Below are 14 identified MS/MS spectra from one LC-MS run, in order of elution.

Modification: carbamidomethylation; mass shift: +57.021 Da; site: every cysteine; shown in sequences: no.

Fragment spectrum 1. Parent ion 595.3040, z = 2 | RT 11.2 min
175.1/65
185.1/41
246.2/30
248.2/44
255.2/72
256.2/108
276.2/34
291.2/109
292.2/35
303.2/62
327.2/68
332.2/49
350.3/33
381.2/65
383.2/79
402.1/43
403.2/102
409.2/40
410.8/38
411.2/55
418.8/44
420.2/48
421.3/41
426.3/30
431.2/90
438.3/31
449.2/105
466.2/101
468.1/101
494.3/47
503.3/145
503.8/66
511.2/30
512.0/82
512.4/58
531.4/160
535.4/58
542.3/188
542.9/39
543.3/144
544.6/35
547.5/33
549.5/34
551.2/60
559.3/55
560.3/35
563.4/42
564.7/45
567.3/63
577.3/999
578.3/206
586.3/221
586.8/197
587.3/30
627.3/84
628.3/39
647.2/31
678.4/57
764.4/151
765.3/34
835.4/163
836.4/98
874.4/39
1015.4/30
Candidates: {"ALAVAHDEHAR": "very high"}
Peak assignments: 175.1 = y1, 246.2 = y2, 383.2 = y3, 512.4 = y4, 627.3 = y5, 764.4 = y6, 835.4 = y7, 503.3 = y9++, 185.1 = b2, 256.2 = b3, 426.3 = b5, 563.4 = b6, 678.4 = b7, 1015.4 = b10, 327.2 = a4, 535.4 = a6, 586.3 = precursor-H2O++, 628.3 = y5 isotope, 765.3 = y6 isotope, 836.4 = y7 isotope

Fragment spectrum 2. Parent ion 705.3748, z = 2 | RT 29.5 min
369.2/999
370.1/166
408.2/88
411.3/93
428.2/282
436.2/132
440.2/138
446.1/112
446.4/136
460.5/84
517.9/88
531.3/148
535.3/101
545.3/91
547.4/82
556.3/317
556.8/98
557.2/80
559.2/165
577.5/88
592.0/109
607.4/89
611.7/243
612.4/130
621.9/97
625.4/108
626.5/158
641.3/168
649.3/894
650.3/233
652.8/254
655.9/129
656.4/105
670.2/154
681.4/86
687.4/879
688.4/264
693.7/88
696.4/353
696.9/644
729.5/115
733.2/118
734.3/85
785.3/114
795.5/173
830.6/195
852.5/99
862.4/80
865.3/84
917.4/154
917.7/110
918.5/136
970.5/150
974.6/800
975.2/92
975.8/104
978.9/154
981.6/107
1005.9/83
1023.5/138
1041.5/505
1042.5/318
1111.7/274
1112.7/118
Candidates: {"VAQHGSTALVEAAR": "very high"}
Peak assignments: 446.4 = y4, 545.3 = y5, 729.5 = y7, 830.6 = y8, 917.4 = y9, 974.6 = y10, 1111.7 = y11, 556.3 = y11++, 436.2 = b4, 681.4 = b7, 696.9 = precursor-H2O++, 1112.7 = y11 isotope

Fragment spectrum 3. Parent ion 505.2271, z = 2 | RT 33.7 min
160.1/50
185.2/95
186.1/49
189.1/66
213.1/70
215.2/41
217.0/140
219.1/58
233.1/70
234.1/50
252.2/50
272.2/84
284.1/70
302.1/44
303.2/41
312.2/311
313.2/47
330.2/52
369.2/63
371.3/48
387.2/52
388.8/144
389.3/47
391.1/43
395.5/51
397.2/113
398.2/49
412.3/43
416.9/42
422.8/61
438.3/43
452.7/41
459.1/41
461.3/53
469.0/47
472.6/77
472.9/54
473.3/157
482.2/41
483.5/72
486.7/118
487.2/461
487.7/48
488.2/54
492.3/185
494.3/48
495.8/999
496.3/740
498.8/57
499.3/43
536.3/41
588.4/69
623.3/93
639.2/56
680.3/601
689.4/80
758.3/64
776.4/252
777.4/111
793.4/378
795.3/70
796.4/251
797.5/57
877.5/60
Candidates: {"DTLGMEESK": "very high"}
Peak assignments: 492.3 = y4, 623.3 = y5, 680.3 = y6, 793.4 = y7, 397.2 = y7++, 217.0 = b2, 330.2 = b3, 387.2 = b4, 776.4 = b7, 877.5 = y8-NH3, 369.2 = b4-H2O, 758.3 = b7-H2O, 189.1 = a2, 312.2 = b3-H2O or y5++, 495.8 = precursor-H2O++, 777.4 = b7 isotope

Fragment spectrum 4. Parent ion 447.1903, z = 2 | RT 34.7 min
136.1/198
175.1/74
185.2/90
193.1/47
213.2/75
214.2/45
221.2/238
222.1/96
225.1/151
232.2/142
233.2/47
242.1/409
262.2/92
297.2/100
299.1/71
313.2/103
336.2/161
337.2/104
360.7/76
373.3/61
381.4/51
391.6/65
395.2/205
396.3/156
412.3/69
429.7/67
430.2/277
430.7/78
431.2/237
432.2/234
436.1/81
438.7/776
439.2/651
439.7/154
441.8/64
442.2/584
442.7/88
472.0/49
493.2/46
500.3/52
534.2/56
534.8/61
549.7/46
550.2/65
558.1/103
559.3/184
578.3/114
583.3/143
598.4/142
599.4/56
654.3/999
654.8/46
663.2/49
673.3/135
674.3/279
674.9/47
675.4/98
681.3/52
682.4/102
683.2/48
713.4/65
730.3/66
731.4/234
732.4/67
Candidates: {"YGDYYGR": "very high"}
Peak assignments: 175.1 = y1, 232.2 = y2, 395.2 = y3, 673.3 = y5, 730.3 = y6, 221.2 = b2, 336.2 = b3, 713.4 = y6-NH3, 193.1 = a2, 438.7 = precursor-H2O++

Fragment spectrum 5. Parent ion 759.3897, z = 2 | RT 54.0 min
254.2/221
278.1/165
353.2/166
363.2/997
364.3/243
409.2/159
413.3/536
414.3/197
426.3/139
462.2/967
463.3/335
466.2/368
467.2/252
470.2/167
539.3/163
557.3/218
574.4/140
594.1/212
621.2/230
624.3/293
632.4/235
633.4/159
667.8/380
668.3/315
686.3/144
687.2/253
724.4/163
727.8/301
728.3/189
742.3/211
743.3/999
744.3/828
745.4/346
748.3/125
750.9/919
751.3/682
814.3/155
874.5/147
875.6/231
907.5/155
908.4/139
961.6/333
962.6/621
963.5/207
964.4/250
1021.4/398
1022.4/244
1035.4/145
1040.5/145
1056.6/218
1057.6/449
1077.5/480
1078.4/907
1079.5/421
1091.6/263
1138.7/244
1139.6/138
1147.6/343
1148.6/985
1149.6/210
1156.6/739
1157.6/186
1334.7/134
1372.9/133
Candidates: {"ALSVGESNQGIVSEK": "very high"}
Peak assignments: 363.2 = y3, 462.2 = y4, 632.4 = y6, 874.5 = y8, 961.6 = y9, 1147.6 = y11, 574.4 = y11++, 667.8 = y13++, 557.3 = b6, 1056.6 = b11, 742.3 = y7-H2O, 254.2 = b3-H2O, 353.2 = b4-H2O, 539.3 = b6-H2O, 1138.7 = b12-NH3, 364.3 = y3 isotope, 463.3 = y4 isotope, 1139.6 = b12-NH3 isotope

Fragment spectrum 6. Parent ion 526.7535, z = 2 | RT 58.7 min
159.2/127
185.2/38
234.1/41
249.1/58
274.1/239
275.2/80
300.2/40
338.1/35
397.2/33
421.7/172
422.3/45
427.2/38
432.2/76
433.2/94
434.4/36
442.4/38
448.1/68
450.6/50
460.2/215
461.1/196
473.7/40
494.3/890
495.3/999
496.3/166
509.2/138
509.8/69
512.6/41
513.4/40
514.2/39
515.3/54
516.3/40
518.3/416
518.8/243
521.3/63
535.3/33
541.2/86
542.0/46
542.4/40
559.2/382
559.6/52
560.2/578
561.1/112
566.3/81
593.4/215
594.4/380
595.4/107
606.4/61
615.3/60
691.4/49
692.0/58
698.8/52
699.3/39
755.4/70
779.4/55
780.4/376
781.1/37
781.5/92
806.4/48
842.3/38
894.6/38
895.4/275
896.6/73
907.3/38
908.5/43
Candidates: {"TGDWVPYSK": "very high"}
Peak assignments: 234.1 = y2, 397.2 = y3, 494.3 = y4, 593.4 = y5, 779.4 = y6, 274.1 = b3, 460.2 = b4, 559.2 = b5, 541.2 = b5-H2O, 432.2 = a4

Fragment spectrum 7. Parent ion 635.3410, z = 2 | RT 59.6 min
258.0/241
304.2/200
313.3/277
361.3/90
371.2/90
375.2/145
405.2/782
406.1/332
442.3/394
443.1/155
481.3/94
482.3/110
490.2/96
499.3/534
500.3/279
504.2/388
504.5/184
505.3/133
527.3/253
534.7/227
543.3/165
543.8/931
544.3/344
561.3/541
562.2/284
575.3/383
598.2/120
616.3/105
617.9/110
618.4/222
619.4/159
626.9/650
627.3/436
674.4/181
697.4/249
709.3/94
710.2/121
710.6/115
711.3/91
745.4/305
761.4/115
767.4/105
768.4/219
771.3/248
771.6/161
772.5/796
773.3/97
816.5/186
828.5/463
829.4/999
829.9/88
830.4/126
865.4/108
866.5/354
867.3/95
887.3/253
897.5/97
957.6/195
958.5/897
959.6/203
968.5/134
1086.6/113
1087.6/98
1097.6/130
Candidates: {"ALQEGPLGVTER": "very high"}
Peak assignments: 304.2 = y2, 405.2 = y3, 504.2 = y4, 561.3 = y5, 674.4 = y6, 771.3 = y7, 828.5 = y8, 957.6 = y9, 543.8 = y10++, 313.3 = b3, 442.3 = b4, 499.3 = b5, 709.3 = b7, 865.4 = b9, 481.3 = b5-H2O, 482.3 = b5-NH3, 443.1 = b4 isotope

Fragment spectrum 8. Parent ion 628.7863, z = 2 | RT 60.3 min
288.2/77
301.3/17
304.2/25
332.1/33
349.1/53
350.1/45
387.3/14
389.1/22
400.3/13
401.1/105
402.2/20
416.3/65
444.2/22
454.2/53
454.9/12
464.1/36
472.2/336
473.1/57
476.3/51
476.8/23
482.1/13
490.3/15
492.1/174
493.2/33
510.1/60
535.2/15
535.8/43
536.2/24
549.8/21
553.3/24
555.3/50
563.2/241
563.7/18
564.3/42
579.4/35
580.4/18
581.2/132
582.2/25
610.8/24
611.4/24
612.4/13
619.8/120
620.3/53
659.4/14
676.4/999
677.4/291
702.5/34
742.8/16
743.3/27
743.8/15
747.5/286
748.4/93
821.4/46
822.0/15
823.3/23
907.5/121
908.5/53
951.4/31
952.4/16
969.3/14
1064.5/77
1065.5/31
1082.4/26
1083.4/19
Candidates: {"EGYCAPYQIR": "very high"}
Peak assignments: 288.2 = y2, 416.3 = y3, 579.4 = y4, 676.4 = y5, 747.5 = y6, 907.5 = y7, 454.2 = y7++, 535.8 = y8++, 510.1 = b4, 581.2 = b5, 1082.4 = b9, 332.1 = b3-H2O, 492.1 = b4-H2O, 563.2 = b5-H2O, 823.3 = b7-H2O, 951.4 = b8-H2O, 1064.5 = b9-H2O, 553.3 = a5, 619.8 = precursor-H2O++, 580.4 = y4 isotope, 582.2 = b5 isotope, 677.4 = y5 isotope, 748.4 = y6 isotope, 908.5 = y7 isotope, 1083.4 = b9 isotope

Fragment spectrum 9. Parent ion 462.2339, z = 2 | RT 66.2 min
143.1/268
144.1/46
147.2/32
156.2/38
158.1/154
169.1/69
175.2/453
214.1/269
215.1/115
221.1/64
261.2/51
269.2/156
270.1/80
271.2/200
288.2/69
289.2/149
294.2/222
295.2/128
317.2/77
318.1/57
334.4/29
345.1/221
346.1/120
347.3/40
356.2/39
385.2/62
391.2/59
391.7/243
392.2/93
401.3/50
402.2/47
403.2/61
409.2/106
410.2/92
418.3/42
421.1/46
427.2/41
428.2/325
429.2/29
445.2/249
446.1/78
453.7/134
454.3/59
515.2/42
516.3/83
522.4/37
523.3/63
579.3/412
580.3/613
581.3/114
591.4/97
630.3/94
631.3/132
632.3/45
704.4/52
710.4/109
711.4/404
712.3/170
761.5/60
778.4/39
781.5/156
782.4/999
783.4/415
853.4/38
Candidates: {"AAAMGLDFK": "very high"}
Peak assignments: 147.2 = y1, 294.2 = y2, 409.2 = y3, 522.4 = y4, 579.3 = y5, 710.4 = y6, 781.5 = y7, 143.1 = b2, 214.1 = b3, 345.1 = b4, 402.2 = b5, 515.2 = b6, 630.3 = b7, 392.2 = y3-NH3, 317.2 = a4

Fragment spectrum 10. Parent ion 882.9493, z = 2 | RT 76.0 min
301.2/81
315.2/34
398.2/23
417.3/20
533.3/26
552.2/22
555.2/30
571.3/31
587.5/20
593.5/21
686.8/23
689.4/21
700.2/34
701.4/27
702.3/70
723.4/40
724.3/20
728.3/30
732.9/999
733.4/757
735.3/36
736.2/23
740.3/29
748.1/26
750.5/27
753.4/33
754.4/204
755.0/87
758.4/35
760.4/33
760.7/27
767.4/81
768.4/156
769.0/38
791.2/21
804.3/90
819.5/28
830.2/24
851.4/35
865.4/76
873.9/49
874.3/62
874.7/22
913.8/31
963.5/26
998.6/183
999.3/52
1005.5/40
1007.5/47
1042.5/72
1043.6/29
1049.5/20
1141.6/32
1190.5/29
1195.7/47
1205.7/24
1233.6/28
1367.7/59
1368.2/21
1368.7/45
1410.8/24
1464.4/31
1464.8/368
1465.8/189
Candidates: {"SAAAPPEVEAEEVVAAPK": "high"}
Peak assignments: 315.2 = y3, 1042.5 = y10, 1141.6 = y11, 571.3 = y11++, 1367.7 = y13, 1464.8 = y14, 732.9 = y14++, 768.4 = y15++, 804.3 = y16++, 301.2 = b4, 398.2 = b5, 723.4 = b8, 724.3 = b8 isotope, 1043.6 = y10 isotope, 1465.8 = y14 isotope

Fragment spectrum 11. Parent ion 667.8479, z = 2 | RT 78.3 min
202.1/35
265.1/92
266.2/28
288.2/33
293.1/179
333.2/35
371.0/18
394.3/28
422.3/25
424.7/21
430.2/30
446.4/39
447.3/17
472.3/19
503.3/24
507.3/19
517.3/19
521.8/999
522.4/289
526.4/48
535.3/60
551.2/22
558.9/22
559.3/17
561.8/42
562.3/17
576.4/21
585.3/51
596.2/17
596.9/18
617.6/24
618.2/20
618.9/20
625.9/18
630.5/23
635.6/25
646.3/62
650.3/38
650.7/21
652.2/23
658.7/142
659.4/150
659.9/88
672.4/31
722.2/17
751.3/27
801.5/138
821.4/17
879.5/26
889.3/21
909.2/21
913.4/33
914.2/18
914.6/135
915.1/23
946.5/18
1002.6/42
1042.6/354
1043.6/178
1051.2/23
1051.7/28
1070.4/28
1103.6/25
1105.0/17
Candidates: {"YEPGSEILLTGR": "very high"}
Peak assignments: 333.2 = y3, 446.4 = y4, 559.3 = y5, 672.4 = y6, 801.5 = y7, 1042.6 = y10, 521.8 = y10++, 293.1 = b2, 1002.6 = b9, 1103.6 = b10, 265.1 = a2, 658.7 = precursor-H2O++, 1043.6 = y10 isotope

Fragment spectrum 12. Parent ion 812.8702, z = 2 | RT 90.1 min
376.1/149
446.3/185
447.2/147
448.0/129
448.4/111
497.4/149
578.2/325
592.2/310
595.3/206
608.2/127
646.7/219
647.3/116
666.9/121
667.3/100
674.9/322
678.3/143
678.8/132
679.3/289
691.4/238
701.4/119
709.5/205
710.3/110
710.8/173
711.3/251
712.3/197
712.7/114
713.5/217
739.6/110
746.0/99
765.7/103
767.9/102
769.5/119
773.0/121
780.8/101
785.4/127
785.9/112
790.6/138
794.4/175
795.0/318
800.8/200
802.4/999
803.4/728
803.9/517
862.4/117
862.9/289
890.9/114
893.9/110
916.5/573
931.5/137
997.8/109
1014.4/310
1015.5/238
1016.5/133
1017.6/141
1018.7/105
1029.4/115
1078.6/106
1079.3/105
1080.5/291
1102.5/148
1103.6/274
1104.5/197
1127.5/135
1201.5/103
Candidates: {"EFFGDINPQMAEAR": "high"}
Peak assignments: 446.3 = y4, 802.4 = y7, 916.5 = y8, 1029.4 = y9, 1201.5 = y11, 674.9 = y12++, 709.5 = b6, 785.4 = y7-NH3, 578.2 = b5-H2O, 691.4 = b6-H2O, 803.9 = precursor-H2O++, 710.3 = b6 isotope

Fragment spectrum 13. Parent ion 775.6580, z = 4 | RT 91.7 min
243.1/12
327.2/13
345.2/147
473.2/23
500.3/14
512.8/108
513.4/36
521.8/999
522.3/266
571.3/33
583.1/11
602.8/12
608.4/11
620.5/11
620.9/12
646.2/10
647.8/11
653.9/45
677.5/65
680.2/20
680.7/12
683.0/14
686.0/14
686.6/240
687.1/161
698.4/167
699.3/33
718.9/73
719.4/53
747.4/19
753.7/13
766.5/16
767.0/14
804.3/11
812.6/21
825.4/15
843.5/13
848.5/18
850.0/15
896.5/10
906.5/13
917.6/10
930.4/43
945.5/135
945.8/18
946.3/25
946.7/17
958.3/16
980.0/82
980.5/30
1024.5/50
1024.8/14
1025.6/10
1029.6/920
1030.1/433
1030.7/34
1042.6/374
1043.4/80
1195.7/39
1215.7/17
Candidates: {"TPLPDQVVIHDPKEELFVPPTTSVDPTK": "high"}
Peak assignments: 345.2 = y3, 945.5 = y9, 473.2 = y9++, 1042.6 = y10, 521.8 = y10++, 571.3 = y11++, 930.4 = y25+++, 980.0 = b17++, 653.9 = b17+++, 1029.6 = b18++, 687.1 = b18+++, 719.4 = b19+++, 1024.5 = y10-H2O, 1043.4 = y10 isotope

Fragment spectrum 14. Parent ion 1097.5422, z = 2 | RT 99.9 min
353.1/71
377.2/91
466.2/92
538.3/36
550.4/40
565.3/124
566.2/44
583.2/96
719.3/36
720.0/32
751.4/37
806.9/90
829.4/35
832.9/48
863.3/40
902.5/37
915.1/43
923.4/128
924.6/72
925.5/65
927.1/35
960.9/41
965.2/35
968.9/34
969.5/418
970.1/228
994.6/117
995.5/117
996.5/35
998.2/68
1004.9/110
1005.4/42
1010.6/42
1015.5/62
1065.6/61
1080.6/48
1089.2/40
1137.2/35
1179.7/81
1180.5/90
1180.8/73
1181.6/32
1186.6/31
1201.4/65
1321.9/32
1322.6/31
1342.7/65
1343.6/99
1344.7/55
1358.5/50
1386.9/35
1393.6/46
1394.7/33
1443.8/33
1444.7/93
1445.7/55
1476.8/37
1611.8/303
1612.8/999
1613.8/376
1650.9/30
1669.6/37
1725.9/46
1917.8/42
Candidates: {"VSAPDLPATYNAAGFDQVVMK": "very high"}
Peak assignments: 377.2 = y3, 719.3 = y6, 923.4 = y8, 994.6 = y9, 1065.6 = y10, 1179.7 = y11, 1342.7 = y12, 1443.8 = y13, 1611.8 = y15, 968.9 = y18++, 1004.9 = y19++, 583.2 = b6, 751.4 = b8, 1015.5 = b10, 995.5 = y19-H2O++, 565.3 = b6-H2O, 566.2 = b6-H2O isotope

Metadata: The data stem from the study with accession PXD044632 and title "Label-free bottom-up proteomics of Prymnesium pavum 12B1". In terms of species, the sample is from Prymnesium parvum. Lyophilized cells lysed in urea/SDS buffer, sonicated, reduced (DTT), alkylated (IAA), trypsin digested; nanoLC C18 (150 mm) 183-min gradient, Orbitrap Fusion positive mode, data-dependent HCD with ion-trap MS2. The sample: strain: 12B1; material: lyophilized cell pellet; extract: tryptic peptides (urea/SDS lysate). The sample was digested using trypsin. Instrument = Orbitrap Fusion; fragmentation = CID. Low-resolution MS/MS; allow 0.5 m/z on fragment masses.